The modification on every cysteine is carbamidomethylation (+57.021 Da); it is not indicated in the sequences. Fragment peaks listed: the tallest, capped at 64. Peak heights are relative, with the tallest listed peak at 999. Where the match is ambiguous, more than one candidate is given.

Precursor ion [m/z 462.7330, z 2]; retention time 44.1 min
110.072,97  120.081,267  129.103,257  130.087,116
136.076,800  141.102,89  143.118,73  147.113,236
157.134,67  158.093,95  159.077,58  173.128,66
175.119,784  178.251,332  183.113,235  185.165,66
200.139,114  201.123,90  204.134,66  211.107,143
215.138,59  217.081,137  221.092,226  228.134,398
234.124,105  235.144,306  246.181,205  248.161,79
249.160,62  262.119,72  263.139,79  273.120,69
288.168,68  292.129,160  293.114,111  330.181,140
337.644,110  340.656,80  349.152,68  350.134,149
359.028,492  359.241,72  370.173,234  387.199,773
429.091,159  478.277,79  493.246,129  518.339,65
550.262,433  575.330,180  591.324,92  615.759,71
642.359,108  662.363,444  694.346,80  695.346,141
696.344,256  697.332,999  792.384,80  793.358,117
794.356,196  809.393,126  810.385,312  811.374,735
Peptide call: INFYPDR, 99%
Modifications: none; Formula: C43H61N11O12; Theoretical neutral mass: 923.4501 Da; Matched intensity: 47%; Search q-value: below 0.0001; Precursor neutral mass: 923.451 Da; Stretches of unproven order: P5-D6
Assigned peaks:
m/z 175.119: y1+
m/z 387.199: y3+
m/z 550.262: y4+
m/z 697.332: y5+
m/z 811.374: y6+
m/z 228.134: b2+
m/z 158.093: y1-NH3+
m/z 273.120: y2-NH3+
m/z 370.173: y3-NH3+
m/z 340.656: y5-NH3++
m/z 793.358: y6-H2O+
m/z 211.107: b2-NH3+
m/z 200.139: a2+
m/z 234.124: internal NF-CO
m/z 262.119: internal NF
m/z 120.081: Imm-F
m/z 136.076: Imm-Y

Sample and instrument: Sample: Moorella thermoacetica ATCC 39073. Recorded for this sample: strain: ATCC 39073. Peptides were produced with trypsin as the protease. Acquisition: HCD on Orbitrap Fusion Lumos.